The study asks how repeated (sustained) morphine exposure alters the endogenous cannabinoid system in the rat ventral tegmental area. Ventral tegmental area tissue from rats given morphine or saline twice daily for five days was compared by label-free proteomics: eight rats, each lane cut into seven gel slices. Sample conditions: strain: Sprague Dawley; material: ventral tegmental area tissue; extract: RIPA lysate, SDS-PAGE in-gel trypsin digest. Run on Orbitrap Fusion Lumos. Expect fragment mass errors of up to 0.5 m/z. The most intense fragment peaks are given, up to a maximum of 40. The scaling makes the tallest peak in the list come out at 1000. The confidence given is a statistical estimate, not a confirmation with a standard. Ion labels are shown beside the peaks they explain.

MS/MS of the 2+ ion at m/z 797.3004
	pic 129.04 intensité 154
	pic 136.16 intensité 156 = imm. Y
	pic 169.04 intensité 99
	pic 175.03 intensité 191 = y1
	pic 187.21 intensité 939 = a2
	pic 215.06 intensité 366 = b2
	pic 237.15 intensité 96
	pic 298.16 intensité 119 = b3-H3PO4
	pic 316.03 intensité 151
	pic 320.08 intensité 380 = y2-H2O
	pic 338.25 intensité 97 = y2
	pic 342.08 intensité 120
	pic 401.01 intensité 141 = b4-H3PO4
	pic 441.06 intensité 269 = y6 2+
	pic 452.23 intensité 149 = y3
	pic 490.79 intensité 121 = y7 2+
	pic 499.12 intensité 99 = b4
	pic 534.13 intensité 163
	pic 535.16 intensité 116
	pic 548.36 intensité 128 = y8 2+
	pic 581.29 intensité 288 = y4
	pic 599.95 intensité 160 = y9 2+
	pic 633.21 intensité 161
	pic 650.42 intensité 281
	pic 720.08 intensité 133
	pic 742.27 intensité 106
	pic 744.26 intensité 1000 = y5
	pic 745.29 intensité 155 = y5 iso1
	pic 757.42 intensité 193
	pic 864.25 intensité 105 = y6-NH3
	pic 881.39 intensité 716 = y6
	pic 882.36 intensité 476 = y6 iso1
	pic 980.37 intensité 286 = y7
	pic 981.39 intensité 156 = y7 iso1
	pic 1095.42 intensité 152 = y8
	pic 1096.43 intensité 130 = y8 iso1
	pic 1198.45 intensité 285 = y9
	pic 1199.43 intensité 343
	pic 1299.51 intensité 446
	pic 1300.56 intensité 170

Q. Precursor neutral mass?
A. Multiplying (m/z − 1.00728) by 2 gives a neutral mass of 1592.586 Da.

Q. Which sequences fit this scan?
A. DVT(ph)CDVHYENYR
Confidence in the match: fairly high, 90%
Next best: none close

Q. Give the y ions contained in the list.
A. y1, y2, y3, y4, y5, y6, y7, y8 and y9.

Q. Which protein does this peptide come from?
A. Septin-5 (Septin5, Q9JJM9), residues 297 to 308.